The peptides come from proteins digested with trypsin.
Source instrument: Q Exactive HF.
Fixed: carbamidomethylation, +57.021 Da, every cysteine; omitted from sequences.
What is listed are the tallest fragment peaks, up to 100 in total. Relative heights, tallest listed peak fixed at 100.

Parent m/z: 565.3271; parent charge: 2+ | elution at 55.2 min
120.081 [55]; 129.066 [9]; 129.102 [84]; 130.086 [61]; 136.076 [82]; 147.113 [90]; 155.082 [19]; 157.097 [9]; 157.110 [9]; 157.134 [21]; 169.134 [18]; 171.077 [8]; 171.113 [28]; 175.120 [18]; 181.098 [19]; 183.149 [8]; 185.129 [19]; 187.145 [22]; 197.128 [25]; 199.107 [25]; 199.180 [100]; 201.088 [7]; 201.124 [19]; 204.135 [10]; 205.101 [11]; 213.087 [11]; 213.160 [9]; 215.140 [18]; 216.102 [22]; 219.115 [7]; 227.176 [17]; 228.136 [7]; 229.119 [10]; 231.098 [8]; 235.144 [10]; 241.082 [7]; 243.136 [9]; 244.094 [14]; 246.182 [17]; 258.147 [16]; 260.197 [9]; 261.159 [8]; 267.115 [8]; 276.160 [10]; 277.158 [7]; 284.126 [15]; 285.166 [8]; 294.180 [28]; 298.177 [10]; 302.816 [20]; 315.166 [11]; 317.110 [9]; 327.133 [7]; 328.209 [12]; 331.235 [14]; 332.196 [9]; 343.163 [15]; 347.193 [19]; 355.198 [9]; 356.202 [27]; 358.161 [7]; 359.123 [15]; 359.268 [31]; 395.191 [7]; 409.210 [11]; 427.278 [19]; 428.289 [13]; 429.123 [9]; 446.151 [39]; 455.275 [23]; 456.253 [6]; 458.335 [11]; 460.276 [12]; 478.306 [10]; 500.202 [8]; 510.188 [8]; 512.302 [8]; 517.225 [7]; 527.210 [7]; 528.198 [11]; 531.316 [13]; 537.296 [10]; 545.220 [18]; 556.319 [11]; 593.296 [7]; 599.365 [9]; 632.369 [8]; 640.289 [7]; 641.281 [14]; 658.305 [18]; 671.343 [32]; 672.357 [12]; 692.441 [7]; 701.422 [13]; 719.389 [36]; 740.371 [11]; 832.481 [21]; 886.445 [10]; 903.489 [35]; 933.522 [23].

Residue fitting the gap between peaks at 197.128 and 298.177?
A residue mass of 101.048, that of threonine (T), matches the observed gap of 101.049.

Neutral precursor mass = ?
Evaluating 2 × (m/z − 1.00728) gives 1128.640 Da.

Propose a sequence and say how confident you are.
VPTISTALAEK (99%)

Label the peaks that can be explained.
ion	m/z
y(1)-H2O	129.102
y(1)-NH3	130.086
y(1)	147.113
a(2)	169.134
b(2)	197.128
y(2)-H2O	258.147
y(2)	276.160
b(3)	298.177
y(3)	347.193
y(4)	460.276
y(5)	531.316
precursor-H2O²⁺	556.319
y(6)	632.369
y(7)	719.389
y(8)	832.481
y(9)	933.522

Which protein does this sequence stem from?
UvrABC system protein C (uvrC, B4EXV4, Proteus mirabilis), residues 593 to 603.

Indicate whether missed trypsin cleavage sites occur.
Missed sites: 0.

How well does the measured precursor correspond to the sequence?
From the calculated m/z, 565.3268, an error of +0.5 ppm follows.